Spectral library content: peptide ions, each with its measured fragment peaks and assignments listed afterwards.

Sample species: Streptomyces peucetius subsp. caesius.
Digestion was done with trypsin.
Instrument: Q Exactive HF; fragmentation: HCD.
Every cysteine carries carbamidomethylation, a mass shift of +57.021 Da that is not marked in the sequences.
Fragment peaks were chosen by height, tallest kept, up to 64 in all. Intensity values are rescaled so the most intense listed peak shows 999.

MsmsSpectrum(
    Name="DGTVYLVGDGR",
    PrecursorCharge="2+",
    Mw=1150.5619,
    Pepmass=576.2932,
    m_z=[84.045, 84.081, 86.097, 101.071, 102.055, 110.072, 112.088, 115.087, 120.081, 129.066, 129.103, 130.087, 133.061, 136.076, 141.103, 143.118, 147.113, 155.118, 158.093, 159.077, 169.133, 173.129, 175.119, 185.093, 197.129, 200.140, 201.124, 203.103, 215.139, 218.151, 223.156, 225.124, 228.098, 232.141, 235.145, 238.082, 244.093, 249.161, 251.150, 256.093, 260.197, 263.139, 274.102, 279.098, 301.496, 327.167, 332.210, 340.150, 347.170, 355.162, 404.188, 437.217, 476.265, 503.257, 536.286, 616.342, 632.365, 665.324, 779.405, 793.380, 814.477, 878.474, 901.535, 908.416],
    I=[268, 326, 730, 193, 136, 465, 109, 107, 190, 181, 726, 296, 125, 444, 87, 357, 182, 107, 113, 124, 187, 140, 761, 134, 411, 197, 100, 104, 502, 113, 297, 124, 215, 999, 84, 95, 134, 88, 285, 535, 103, 98, 330, 112, 94, 168, 108, 92, 123, 230, 445, 269, 83, 479, 237, 413, 87, 208, 722, 102, 106, 158, 94, 223],
    ann=["", "", "L/I immonium", "", "", "", "R-NH3 immonium", "", "", "", "", "", "", "Y immonium", "", "", "", "", "y1-NH3", "int. GT", "", "int. TV-CO", "y1", "", "", "", "int. TV", "", "", "", "", "", "", "y2", "int. VY-CO", "", "", "", "", "b3-H2O", "", "int. VY", "b3", "", "", "", "", "", "y3", "b4-H2O", "y4", "", "", "y5", "", "y6", "", "", "y7", "", "", "y8", "", ""]
)
Conf.: 0.90

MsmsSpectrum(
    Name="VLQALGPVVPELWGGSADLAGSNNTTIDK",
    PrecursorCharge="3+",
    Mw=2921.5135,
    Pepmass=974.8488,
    m_z=[213.160, 227.102, 242.150, 254.150, 262.140, 284.196, 296.197, 301.508, 313.187, 313.225, 325.223, 340.187, 341.182, 341.222, 353.220, 367.234, 375.224, 388.148, 397.281, 412.257, 424.255, 426.269, 452.252, 466.305, 476.274, 480.319, 497.345, 498.270, 525.339, 526.265, 537.340, 546.239, 549.299, 574.228, 577.317, 582.369, 583.284, 636.401, 640.308, 648.370, 665.396, 713.346, 727.338, 730.363, 764.464, 778.483, 805.404, 877.553, 892.435, 913.406, 932.437, 949.458, 1020.494, 1023.490, 1026.481, 1133.581, 1134.570, 1216.726, 1248.609, 1319.635, 1463.689, 1520.716, 1706.776, 2045.974],
    I=[113, 336, 202, 158, 369, 174, 150, 97, 256, 87, 88, 374, 108, 358, 88, 111, 158, 86, 85, 424, 76, 126, 114, 145, 234, 101, 138, 75, 274, 186, 145, 83, 91, 92, 110, 214, 78, 101, 74, 80, 116, 86, 79, 81, 92, 236, 153, 366, 276, 304, 81, 999, 659, 94, 76, 224, 111, 86, 253, 91, 111, 241, 83, 82],
    ann=["b2", "int. PE", "int. LQ", "int. GPV", "y2", "", "int. PVV", "", "int. LQA", "a3", "", "int. PEL", "", "b3", "int. GPVV", "int. LGPV", "y3", "", "", "b4", "", "int. LQAL", "", "", "y4", "", "a5", "", "b5", "int. PELW", "", "", "", "", "y5", "", "int. PELWG", "", "int. PELWGG", "", "", "", "", "", "", "b8", "y7", "b9", "y8", "", "y9-NH3", "y9", "y10", "y20²⁺", "", "y11", "", "b12", "y12", "y13", "y15", "y16", "", "y20"]
)
Conf.: 0.99